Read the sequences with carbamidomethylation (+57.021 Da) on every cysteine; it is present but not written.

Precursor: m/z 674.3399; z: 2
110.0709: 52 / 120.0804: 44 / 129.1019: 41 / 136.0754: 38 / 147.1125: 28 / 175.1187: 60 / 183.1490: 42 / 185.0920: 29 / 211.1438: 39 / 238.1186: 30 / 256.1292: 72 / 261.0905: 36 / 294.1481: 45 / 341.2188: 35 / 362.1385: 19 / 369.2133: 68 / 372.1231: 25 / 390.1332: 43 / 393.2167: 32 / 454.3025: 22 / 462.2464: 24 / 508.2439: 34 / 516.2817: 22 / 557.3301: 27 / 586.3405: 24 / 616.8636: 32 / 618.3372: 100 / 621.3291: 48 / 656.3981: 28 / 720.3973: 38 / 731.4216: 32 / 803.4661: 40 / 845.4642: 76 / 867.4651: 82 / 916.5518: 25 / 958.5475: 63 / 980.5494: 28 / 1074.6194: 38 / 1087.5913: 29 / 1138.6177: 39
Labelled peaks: {"175.1187": "y_1 +R", "462.2464": "y_3 +TW", "618.3372": "y_5 +GV", "731.4216": "y_6 +I", "845.4642": "y_7 +N", "958.5475": "y_8 +L", "1087.5913": "y_9 +E", "261.0905": "b_2 +(+26)-M(ox)S", "390.1332": "b_3 +E", "372.1231": "b_3-H2O", "362.1385": "a_3", "341.2188": "int. LNI"}
Best candidate: (+26)-M(ox)SELNIGVTWR
Estimated probability: 0.80

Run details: The sample derives from Prevotella intermedia ATCC 25611 = DSM 20706. The sample: strain: ATCC 25611; medium: brain-heart infusion and tryptic soy broth with hemin, vitamin K and cysteine; time: 24 h growth. The protein sample was treated with trypsin for digestion. Recorded on Orbitrap Fusion Lumos.